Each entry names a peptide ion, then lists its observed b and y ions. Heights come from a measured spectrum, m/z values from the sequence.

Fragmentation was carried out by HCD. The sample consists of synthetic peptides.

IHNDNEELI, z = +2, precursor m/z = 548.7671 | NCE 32
132.1019;33 (y1)
245.1860;23 (y2)
251.1503;14 (b2)
362.1565;8 (b6^2)
365.1932;7 (b3)
426.6778;5 (b7^2)
480.2201;6 (b4)
594.2631;15 (b5)
723.3057;44 (b6)
852.3483;100 (b7)
965.4323;18 (b8)

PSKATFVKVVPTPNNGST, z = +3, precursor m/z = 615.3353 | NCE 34
120.0655;100 (y1)
157.0972;24 (b3^2)
185.0921;33 (b2)
207.0975;29 (y2)
313.1870;45 (b3)
366.2080;18 (b7^2)
378.1619;4 (y4)
384.2242;26 (b4)
430.2554;26 (b8^2)
479.7896;64 (b9^2)
485.2718;19 (b5)
529.3239;61 (b10^2)
577.8502;9 (b11^2)
589.2576;36 (y6)
628.3741;50 (b12^2)
632.3402;23 (b6)
690.3053;7 (y7)
731.4086;68 (b7)
733.9219;14 (b14^2)
787.3581;9 (y8)
819.4541;5 (b16^2)
830.4568;12 (y16^2)
859.5036;21 (b8)
958.5720;20 (b9)
1057.6405;29 (b10)
1255.7408;5 (b12)

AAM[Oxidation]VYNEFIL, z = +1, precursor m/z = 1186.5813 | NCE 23
290.1169;4 (b3)
389.1853;8 (b4)
552.2487;16 (b5)
635.3399;3 (y5)
666.2916;12 (b6)
795.3342;46 (b7)
798.4033;8 (y6)
942.4026;75 (b8)
1044.5071;3 (y8)
1055.4867;100 (b9)

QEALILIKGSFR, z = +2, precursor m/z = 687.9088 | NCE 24
175.1190;8 (y1)
258.1085;31 (b2)
329.1456;30 (b3)
442.2296;38 (b4)
466.2408;54 (y4)
555.3137;34 (b5)
559.3582;37 (y10^2)
594.3358;58 (y5)
668.3978;31 (b6)
707.4199;44 (y6)
781.4818;10 (b7)
820.5040;100 (y7)
933.5880;83 (y8)
1046.6721;30 (y9)
1117.7092;27 (y10)

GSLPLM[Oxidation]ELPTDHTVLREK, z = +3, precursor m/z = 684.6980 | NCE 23
145.0608;1 (b2)
258.1448;3 (b3)
355.1976;2 (b4)
441.7614;2 (y7^2)
468.2816;1 (b5)
545.3406;1 (y4)
598.3251;10 (y10^2)
654.8671;4 (y11^2)
719.3884;8 (y12^2)
792.9061;13 (y13^2)
849.4482;9 (y14^2)
857.4437;1 (b8)
882.5156;1 (y7)
888.9693;3 (b16^2)
897.9745;100 (y15^2)
954.4965;3 (b9)
954.5166;3 (y16^2)
1195.6429;1 (y10)

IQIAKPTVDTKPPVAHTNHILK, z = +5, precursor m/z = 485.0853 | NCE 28
147.1128;12 (y1)
242.1499;43 (b2)
260.1969;11 (y2)
355.2340;5 (b3)
363.2189;3 (y6^2)
373.2809;3 (y3)
409.5717;25 (y11^3)
426.2711;2 (b4)
431.7483;4 (y7^2)
452.2700;2 (y12^3)
467.2669;3 (y8^2)
485.9525;24 (y13^3)
524.2949;5 (y14^3)
557.3176;5 (y15^3)
565.3275;26 (y10^2)
566.3297;6 (b16^3)
591.0002;3 (y16^3)
613.8538;100 (y11^2)
623.3511;44 (y17^3)
666.0494;12 (y18^3)
677.9013;2 (y12^2)
683.7128;4 (b19^3)
689.7285;7 (y19^3)
725.4304;16 (y6)
727.4232;3 (y20^3)
728.4252;4 (y13^2)
785.9387;4 (y14^2)
835.4728;4 (y15^2)
862.4894;2 (y7)
885.9967;3 (y16^2)
933.5265;2 (y8)
934.5231;6 (y17^2)

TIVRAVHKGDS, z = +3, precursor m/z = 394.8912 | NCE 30
106.0499;3 (y1)
215.1390;6 (b2)
221.0768;1 (y2)
235.6579;1 (b4^2)
271.1765;1 (b5^2)
272.1297;2 (y5^2)
278.0983;1 (y3)
321.6639;1 (y6^2)
406.1932;13 (y4)
435.2330;5 (y8^2)
453.2876;3 (b8^2)
470.3085;1 (b4)
481.7983;2 (b9^2)
484.7672;100 (y9^2)
539.3118;2 (b10^2)
541.3093;27 (y10^2)
543.2521;8 (y5)
640.4141;2 (b6)
642.3206;1 (y6)
713.3577;2 (y7)
777.4730;1 (b7)

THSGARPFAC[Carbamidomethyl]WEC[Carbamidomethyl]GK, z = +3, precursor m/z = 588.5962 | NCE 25
204.1343;2 (y2)
239.1139;30 (b2)
305.6564;1 (b6^2)
326.1459;3 (b3)
364.1649;3 (y3)
493.2075;1 (y4)
543.2509;1 (b10^2)
577.7415;1 (y9^2)
691.3106;1 (y11^2)
700.8118;2 (b12^2)
719.8214;15 (y12^2)
763.3374;100 (y13^2)
780.8271;1 (b13^2)
809.3379;2 (b14^2)
1154.4757;1 (y9)